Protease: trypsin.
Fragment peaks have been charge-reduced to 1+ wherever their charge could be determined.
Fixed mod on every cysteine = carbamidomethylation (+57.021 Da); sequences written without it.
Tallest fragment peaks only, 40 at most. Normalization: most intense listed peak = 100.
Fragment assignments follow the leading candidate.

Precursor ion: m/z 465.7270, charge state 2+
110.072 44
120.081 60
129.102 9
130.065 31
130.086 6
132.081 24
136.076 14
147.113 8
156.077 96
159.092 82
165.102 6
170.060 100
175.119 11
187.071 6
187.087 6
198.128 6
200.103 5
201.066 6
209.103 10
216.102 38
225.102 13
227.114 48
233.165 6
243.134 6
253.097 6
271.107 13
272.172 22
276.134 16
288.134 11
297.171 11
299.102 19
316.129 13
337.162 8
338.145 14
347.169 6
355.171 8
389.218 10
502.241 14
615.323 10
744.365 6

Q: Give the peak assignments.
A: y1 at 156.077 | immonium W at 159.092 | immonium F at 120.081 | y2 at 227.114 | immonium H at 110.072 | FQ internal at 276.134 | y4 at 502.241 | y3-NH3 at 338.145 | b2 at 316.129 | a2 at 288.134 | LFQ internal at 389.218 | y5 at 615.323 | y2-H2O at 209.103 | y3 at 355.171 | y3-H2O at 337.162 | FQA internal at 347.169 | y6 at 744.365 | EL internal at 243.134 | QA internal at 200.103

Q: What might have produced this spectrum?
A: WELFQAH
ID confidence: 0.99

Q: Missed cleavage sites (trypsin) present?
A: No missed cleavages.